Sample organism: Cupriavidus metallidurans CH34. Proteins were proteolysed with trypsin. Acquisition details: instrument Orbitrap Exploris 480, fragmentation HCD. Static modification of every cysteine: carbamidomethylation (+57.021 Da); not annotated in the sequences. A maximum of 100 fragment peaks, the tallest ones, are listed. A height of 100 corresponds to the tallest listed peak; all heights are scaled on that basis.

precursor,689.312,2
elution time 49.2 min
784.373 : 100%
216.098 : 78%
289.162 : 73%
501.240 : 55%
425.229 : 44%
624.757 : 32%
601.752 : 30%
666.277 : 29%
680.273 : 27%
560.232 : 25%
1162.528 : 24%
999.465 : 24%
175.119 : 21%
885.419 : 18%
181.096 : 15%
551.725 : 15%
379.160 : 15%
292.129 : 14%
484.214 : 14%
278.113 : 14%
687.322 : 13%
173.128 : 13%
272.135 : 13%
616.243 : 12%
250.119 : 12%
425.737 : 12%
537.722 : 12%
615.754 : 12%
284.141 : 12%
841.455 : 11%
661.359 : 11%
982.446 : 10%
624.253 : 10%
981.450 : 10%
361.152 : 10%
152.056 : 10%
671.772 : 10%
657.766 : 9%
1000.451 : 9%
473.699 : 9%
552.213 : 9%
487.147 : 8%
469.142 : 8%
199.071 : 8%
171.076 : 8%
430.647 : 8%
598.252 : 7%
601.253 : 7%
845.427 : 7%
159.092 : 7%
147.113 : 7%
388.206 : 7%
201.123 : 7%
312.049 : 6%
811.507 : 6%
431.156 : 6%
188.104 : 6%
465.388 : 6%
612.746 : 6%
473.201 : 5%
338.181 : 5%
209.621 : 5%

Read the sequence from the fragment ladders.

Converting the precursor at m/z 689.312 (2+) to neutral mass gives 1376.609 Da.

y series, C-terminal end first, starting from the mass of water plus a proton (19.018):
y1 175.119: +156.101 = R
y2 289.162: +114.043 = N
y4 501.240: +212.078 = a gap that could be D + P
y5 687.322: +186.082 = W
y6 784.373: +97.051 = P
y7 885.419: +101.046 = T
y8 999.465: +114.046 = N
y9 1162.528: +163.063 = Y
Mass difference, last y ion to MH+: 215.09 = a gap that could be N + T, or Q + S

b ions in order from the N-terminus, measured from a proton (1.007):
b2 216.098: +215.091 = a gap that could be N + T, or Q + S
b3 379.160: +163.062 = Y

These singly charged ions give only part of the sequence: [215.091]YNTPW[212.078]NR.

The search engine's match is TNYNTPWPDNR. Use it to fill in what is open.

215.091 = TN (calculated 215.091)
212.078 = PD (calculated 212.080)
Whole peptide: calculated 1376.611 Da, measured 1376.609.

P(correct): 0.99
Peak labels:
159.09: imm. W
175.12: y1
188.10: a2
199.07: b2-NH3
216.10: b2
250.12: int NY-CO
272.14: y2-NH3
278.11: int NY
284.14: int PW
289.16: y2
361.15: b3-H2O
379.16: b3
484.21: y4-NH3
501.24: y4
687.32: y5
784.37: y6
885.42: y7
981.45: y8-H2O
982.45: y8-NH3
999.47: y8
1162.53: y9